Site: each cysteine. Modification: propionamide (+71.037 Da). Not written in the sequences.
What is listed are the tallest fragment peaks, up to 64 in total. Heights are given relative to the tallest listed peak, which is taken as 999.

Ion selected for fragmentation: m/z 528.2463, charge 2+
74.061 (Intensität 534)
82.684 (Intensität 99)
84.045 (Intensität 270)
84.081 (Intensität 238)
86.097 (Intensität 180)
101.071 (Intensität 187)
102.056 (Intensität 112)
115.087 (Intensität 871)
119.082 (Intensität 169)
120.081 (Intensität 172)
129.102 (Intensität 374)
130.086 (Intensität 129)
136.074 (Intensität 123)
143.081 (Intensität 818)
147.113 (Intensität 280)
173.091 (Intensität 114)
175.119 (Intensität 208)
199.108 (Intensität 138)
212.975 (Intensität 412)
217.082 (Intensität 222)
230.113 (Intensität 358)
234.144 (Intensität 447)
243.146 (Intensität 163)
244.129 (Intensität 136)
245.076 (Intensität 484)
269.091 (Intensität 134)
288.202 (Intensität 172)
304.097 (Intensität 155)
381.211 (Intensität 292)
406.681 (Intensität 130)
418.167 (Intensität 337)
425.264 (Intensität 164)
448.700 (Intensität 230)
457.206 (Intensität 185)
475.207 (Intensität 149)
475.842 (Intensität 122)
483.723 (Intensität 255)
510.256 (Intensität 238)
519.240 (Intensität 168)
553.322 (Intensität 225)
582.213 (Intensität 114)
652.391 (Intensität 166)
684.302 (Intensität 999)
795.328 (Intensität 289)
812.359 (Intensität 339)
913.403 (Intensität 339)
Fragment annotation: 147.113 -> y1; 234.144 -> y2; 381.211 -> y3; 510.256 -> y4; 684.302 -> y5; 812.359 -> y6; 406.681 -> y6++; 913.403 -> y7; 457.206 -> y7++; 143.081 -> b2; 244.129 -> b3; 129.102 -> y1-H2O; 130.086 -> y1-NH3; 795.328 -> y6-NH3; 448.700 -> y7-NH3++; 483.723 -> y8-H2O++; 115.087 -> a2; 519.240 -> precursor-H2O++; 173.091 -> int. AT; 230.113 -> int. TQ; 304.097 -> int. CE; 74.061 -> imm T; 84.045 -> imm E-H2O; 84.081 -> imm K-NH3; 101.071 -> imm Q; 102.056 -> imm E; 120.081 -> imm F
Assignment: AATQCEFSK - confident
Modifications: only the fixed ones; Calculated monoisotopic mass: 1054.4753 Da; Backbone bonds with an ion: 7 of 8; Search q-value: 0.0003

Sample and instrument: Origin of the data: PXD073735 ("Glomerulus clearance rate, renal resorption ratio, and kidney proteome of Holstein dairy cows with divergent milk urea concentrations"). Species of origin: Bos taurus. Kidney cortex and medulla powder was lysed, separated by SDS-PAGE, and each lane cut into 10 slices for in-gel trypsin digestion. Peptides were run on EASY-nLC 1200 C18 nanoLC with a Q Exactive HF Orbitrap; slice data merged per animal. Sample details: strain: German Holstein; material: kidney cortex and medulla; medium: total mixed ration, 15% crude protein. Digest: trypsin. What were the spectra measured on? Q Exactive HF.